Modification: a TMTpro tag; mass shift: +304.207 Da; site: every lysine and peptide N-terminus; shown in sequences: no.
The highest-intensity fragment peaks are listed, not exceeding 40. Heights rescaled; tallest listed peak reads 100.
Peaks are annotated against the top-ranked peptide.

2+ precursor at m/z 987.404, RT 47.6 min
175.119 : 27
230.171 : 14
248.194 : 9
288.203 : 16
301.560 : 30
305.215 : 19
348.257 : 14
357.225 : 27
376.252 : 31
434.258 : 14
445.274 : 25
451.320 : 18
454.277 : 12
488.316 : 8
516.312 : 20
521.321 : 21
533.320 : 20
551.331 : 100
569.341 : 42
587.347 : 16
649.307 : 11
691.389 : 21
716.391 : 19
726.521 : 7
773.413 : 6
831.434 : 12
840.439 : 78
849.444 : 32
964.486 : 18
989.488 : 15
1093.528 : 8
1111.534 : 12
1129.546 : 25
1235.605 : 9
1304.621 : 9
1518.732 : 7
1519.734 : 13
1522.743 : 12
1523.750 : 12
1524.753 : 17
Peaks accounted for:
175.119,y1
288.203,y2
649.307,y5
376.252,b1
357.225,y3-H3PO4
454.277,y4-H3PO4
551.331,y5-H3PO4
445.274,b2-H3PO4
516.312,b3-H3PO4
587.347,b4-H3PO4
716.391,b5-H3PO4
773.413,b6-H3PO4
989.488,b8-H3PO4
348.257,a1
305.215,cleaved tag
Best candidate: AS[Phospho]AAEGSEAS[Phospho]PPS[Phospho]LR
Probability: 95%
Chemical formula: C66[13C]7H124N19[15N]2O36P3; Monoisotopic mass: 1972.7906 Da; Backbone bonds with an ion: 4 of 14; Observed mass: 1972.793 Da; Order not fixed by the main ion series: S2-S10, P11-S13

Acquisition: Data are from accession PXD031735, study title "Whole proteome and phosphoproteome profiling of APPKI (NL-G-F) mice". Sample: Mus musculus. Sample details: material: brain. The proteins were cleaved with trypsin. Tandem mass spectra were obtained on Q Exactive HF by means of HCD fragmentation.